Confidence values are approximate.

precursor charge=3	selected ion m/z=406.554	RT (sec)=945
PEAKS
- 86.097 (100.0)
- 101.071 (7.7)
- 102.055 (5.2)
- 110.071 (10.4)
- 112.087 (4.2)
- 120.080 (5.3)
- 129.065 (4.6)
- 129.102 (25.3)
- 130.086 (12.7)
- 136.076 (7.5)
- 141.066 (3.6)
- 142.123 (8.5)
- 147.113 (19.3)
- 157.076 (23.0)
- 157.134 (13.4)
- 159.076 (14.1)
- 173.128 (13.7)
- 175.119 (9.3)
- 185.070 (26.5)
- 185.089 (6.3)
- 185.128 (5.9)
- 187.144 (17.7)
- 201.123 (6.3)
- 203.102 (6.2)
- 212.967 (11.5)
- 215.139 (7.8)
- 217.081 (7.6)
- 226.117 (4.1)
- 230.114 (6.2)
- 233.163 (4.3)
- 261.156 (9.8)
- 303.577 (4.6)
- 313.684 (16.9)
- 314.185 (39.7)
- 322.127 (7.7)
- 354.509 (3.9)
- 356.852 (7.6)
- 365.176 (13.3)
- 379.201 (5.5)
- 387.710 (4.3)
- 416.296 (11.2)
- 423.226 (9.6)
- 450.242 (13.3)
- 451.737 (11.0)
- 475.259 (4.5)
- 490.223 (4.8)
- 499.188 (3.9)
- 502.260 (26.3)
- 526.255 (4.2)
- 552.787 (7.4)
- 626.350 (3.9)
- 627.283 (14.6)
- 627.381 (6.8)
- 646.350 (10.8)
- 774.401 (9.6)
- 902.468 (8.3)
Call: ITTGAQDDLRK
Confidence in the match: very high, 99%
Mods: none; Monoisotopic mass: 1216.6412 Da; Share of listed intensity explained: 45%; Backbone bonds with an ion: 8 of 10; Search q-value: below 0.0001; From protein: Mitochondrial inner membrane m-AAA protease component AFG3L2 (AFG3L2, Q2KJI7); Species: Bos taurus; Precursor neutral mass: 1216.640 Da
Annotated peaks: 86.097 -> imm. L/I; 101.071 -> imm. Q; 112.087 -> imm. R-NH3; 129.102 -> y1-H2O; 130.086 -> y1-NH3; 147.113 -> y1; 187.144 -> a2; 215.139 -> b2; 230.114 -> int(TGA); 387.710 -> y6++; 416.296 -> y3; 423.226 -> y7++; 451.737 -> y8++; 502.260 -> y9++; 552.787 -> y10++; 646.350 -> y5; 774.401 -> y6; 902.468 -> y8

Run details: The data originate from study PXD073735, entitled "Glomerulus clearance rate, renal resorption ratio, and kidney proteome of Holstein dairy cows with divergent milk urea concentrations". The sample was obtained from Bos taurus. The sample: strain: German Holstein; material: kidney cortex and medulla; medium: total mixed ration, 15% crude protein. The enzyme used for digestion was trypsin. Instrument: Q Exactive HF.